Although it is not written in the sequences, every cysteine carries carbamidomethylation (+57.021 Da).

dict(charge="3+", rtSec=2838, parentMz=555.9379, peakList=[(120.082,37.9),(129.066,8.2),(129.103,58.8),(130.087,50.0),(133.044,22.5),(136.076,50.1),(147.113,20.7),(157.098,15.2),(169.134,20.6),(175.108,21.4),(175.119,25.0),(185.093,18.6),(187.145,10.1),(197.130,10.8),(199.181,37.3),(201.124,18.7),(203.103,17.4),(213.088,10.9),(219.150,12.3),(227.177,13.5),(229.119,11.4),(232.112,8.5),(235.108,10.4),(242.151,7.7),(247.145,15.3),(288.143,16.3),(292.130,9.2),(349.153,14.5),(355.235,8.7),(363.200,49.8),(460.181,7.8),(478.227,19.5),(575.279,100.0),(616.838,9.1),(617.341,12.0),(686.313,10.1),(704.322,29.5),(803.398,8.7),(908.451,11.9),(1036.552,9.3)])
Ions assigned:
| m/z | ion |
|---|---|
| 175.119 | y_1 +R |
| 363.200 | y_3 +ST |
| 478.227 | y_4 +D |
| 575.279 | y_5 +P |
| 288.143 | y_5 2+ |
| 704.322 | y_6 +E |
| 803.398 | y_7 +V |
| 227.177 | b_2 +II |
| 355.235 | b_3 +Q |
| 686.313 | y_6-H2O |
| 199.181 | a_2 |
| 185.093 | internal PD-CO |
| 201.124 | internal VE-CO |
| 213.088 | internal PD |
| 229.119 | internal VE |
| 242.151 | internal IQ |
| 292.130 | internal YQ |
| 349.153 | internal QGY |
| 133.044 | imm(C(cam)) |
| 136.076 | imm(Y) |
Sequence: IIQGYQCVEPDSTR
ID confidence: confident
Molecular formula: C70H112N20O25S
Precursor error: +5.4 ppm
Intensity explained: 57%
Bonds covered: 8 of 13
Source protein: Hydrazine synthase subunit alpha (kuste2861, Q1Q0T2)
Location: 491-504
Species: Kuenenia stuttgartiensis

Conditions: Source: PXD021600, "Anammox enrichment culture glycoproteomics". Species in the dataset: Candidatus Kuenenia stuttgartensis and Candidatus Brocadia sapporoensis. Experimental condition: material: enrichment culture biomass. Protein digestion was performed with trypsin. Setup: Q Exactive, HCD.